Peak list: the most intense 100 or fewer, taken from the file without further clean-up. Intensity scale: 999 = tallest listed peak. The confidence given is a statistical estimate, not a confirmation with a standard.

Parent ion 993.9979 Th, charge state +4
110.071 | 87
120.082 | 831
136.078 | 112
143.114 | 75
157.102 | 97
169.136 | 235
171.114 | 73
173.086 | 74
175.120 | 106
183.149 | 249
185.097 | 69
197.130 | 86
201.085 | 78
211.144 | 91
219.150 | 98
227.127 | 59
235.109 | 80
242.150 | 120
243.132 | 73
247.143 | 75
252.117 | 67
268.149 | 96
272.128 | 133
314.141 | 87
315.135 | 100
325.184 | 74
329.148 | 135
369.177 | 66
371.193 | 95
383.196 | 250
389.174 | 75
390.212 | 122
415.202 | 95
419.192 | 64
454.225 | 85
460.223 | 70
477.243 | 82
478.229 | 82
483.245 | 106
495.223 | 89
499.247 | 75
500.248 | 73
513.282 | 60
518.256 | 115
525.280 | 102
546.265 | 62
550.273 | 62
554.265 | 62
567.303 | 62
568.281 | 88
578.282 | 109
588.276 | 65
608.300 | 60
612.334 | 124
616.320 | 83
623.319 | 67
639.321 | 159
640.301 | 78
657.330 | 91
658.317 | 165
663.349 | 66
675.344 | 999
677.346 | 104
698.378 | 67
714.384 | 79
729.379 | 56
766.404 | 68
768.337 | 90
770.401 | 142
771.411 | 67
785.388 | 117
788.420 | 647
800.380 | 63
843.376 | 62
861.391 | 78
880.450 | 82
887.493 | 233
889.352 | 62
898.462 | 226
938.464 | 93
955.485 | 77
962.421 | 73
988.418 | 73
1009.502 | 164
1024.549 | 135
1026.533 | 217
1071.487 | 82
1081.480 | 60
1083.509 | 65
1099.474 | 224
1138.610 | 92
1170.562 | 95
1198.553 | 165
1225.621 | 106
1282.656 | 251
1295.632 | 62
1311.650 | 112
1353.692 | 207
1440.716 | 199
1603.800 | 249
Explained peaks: 175.12 -> y1; 390.21 -> y4; 477.24 -> y5; 578.28 -> y6; 675.34 -> y7; 788.42 -> y8; 887.49 -> y9; 1024.55 -> y10; 1138.61 -> y11; 1225.62 -> y12; 1282.66 -> y13; 1353.69 -> y14; 677.35 -> y14(2+); 1440.72 -> y15; 1603.80 -> y16; 171.11 -> b2; 242.15 -> b3; 371.19 -> b4; 499.25 -> b5; 612.33 -> b6; 898.46 -> b9; 955.49 -> b10; 1026.53 -> b11; 460.22 -> y5-NH3; 657.33 -> y7-H2O; 658.32 -> y7-NH3; 770.40 -> y8-H2O; 880.45 -> b9-H2O; 938.46 -> b10-NH3; 1009.50 -> b11-NH3; 183.15 -> internal PL-CO; 197.13 -> internal PV; 211.14 -> internal PL; 219.15 -> internal FV-CO; 235.11 -> internal FS; 247.14 -> internal FV; 329.15 -> internal AEQ; 419.19 -> internal FVGD; 110.07 -> imm H; 120.08 -> imm F; 136.08 -> imm Y; 771.41 -> y8-H2O M+1
Top candidate: AVAEQITNAGAIFVGDFSPVPLGDYSAGSNHVLPTSGSAR - 99%
Monoisotopic mass: 3971.9654 Da; Source protein: Histidinol dehydrogenase (hisD, Q8NNT5); Position in protein: 343-382; Protein's organism: Corynebacterium glutamicum; Neutral mass: 3971.962 Da; Order not shown by the fragments: A1-V2, T7-A9, I12-D24, G37-A39

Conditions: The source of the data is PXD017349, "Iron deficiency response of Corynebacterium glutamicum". This one is from Corynebacterium glutamicum ATCC 13032. Recorded for this sample: strain: ATCC 13032; genotype: wild type; material: cells; medium: glucose minimal medium; time: late exponential phase; treatment: regular iron; dose: 36 µM iron. Digested with trypsin. Instrument | TripleTOF 6600.